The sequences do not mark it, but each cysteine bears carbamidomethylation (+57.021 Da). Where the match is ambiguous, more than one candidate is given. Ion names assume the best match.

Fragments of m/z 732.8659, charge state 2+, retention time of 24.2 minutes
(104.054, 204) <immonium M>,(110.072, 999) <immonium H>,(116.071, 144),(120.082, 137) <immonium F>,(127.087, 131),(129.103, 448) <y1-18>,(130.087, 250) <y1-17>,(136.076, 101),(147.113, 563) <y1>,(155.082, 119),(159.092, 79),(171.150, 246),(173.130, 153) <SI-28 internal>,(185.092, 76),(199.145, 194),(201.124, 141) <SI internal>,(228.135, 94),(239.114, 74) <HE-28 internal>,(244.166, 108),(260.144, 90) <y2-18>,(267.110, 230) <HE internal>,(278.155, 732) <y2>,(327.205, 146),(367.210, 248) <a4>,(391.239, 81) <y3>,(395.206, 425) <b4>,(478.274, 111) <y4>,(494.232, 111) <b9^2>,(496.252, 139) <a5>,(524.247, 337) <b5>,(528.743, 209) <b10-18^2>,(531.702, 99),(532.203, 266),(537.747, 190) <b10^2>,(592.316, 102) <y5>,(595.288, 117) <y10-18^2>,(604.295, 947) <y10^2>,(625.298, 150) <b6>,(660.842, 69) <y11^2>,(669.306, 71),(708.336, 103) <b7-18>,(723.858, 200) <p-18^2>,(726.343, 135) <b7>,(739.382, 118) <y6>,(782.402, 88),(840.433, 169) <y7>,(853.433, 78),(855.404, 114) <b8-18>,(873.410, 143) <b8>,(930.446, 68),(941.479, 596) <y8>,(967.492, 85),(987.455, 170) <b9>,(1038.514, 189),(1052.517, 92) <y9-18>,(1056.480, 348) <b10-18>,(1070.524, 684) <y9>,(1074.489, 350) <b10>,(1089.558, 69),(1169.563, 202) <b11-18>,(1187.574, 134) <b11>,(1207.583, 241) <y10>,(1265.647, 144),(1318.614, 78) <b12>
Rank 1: SGIHETTFNSIMK (0.99)
Mods: none | Elemental formula: C63H101N17O21S | Calculated monoisotopic mass: 1463.7079 Da | Precursor error: +6.4 ppm | Bond coverage: 11 of 12 | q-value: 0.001 | Observed mass: 1463.717 Da | Peptide ends: one end was not made by the enzyme | Order not shown by the fragments: S1-G2

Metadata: The biological source of the sample is Equus caballus. The study asks how the protein composition of airway mucus changes in equine asthma. Mucus was isolated from bronchoalveolar lavage fluid of healthy horses and of horses with mild to moderate or severe asthma, mostly in technical triplicate, and quantified by label-free proteomics. Protease used: trypsin. Note that the data were acquired on Q Exactive HF with HCD fragmentation.